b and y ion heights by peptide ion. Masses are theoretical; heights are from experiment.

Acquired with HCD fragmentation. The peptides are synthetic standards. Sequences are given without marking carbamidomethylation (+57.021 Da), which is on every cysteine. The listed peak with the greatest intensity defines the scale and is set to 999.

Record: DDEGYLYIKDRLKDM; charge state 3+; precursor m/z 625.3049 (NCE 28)
[150.058] 30 (y1)
[231.061] 280 (b2)
[265.085] 30 (y2)
[360.104] 130 (b3)
[393.180] 10 (y3)
[417.125] 30 (b4)
[453.247] 30 (y7^2+)
[509.789] 50 (y8^2+)
[580.189] 10 (b5)
[591.321] 160 (y9^2+)
[647.863] 270 (y10^2+)
[662.365] 20 (y5)
[693.273] 10 (b6)
[729.395] 160 (y11^2+)
[757.905] 999 (y12^2+)
[777.392] 30 (y6)
[805.415] 20 (b13^2+)
[822.427] 470 (y13^2+)
[862.928] 50 (b14^2+)
[879.940] 70 (y14^2+)
[905.487] 40 (y7)
[1181.635] 10 (y9)

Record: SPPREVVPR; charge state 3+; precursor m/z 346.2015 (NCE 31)
[175.119] 60 (y1)
[185.092] 30 (b2)
[272.172] 60 (y2)
[371.240] 20 (y3)
[378.230] 20 (y6^2+)
[426.756] 999 (y7^2+)
[470.309] 20 (y4)
[475.283] 160 (y8^2+)
[599.351] 50 (y5)

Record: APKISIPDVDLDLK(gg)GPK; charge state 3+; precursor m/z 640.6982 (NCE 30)
[147.113] 60 (y1)
[169.097] 140 (b2)
[244.166] 140 (y2)
[297.192] 120 (b3)
[301.187] 559 (y3)
[328.708] 30 (y5^2+)
[410.276] 200 (b4)
[411.740] 130 (b8^2+)
[442.764] 160 (y7^2+)
[461.274] 30 (b9^2+)
[497.308] 190 (b5)
[500.277] 100 (y8^2+)
[518.787] 150 (b10^2+)
[543.325] 390 (y4)
[549.811] 90 (y9^2+)
[610.392] 969 (b6)
[632.843] 40 (b12^2+)
[655.851] 659 (y11^2+)
[771.436] 999 (y6)
[810.454] 30 (b14^2+)
[822.472] 509 (b8)
[876.499] 90 (y15^2+)
[884.520] 470 (y7)
[921.540] 70 (b9)
[999.547] 879 (y8)
[1036.567] 270 (b10)
[1098.615] 140 (y9)
[1213.642] 120 (y10)
[1310.695] 110 (y11)

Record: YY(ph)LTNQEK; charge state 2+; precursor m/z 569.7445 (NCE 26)
[147.113] 120 (y1)
[276.155] 70 (y2)
[404.214] 60 (y3)
[407.100] 879 (b2)
[518.257] 180 (y4)
[520.184] 220 (b3)
[619.305] 440 (y5)
[621.232] 80 (b4)
[732.389] 999 (y6)
[735.275] 40 (b5)
[863.333] 50 (b6)
[975.418] 400 (y7)
[992.376] 30 (b7)

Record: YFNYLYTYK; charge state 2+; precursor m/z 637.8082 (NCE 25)
[147.113] 40 (y1)
[310.176] 50 (y2)
[311.139] 280 (b2)
[411.224] 100 (y3)
[425.182] 130 (b3)
[556.277] 30 (y8^2+)
[574.287] 170 (y4)
[588.245] 40 (b4)
[687.371] 210 (y5)
[701.329] 10 (b5)
[850.435] 240 (y6)
[964.477] 999 (y7)
[1111.546] 240 (y8)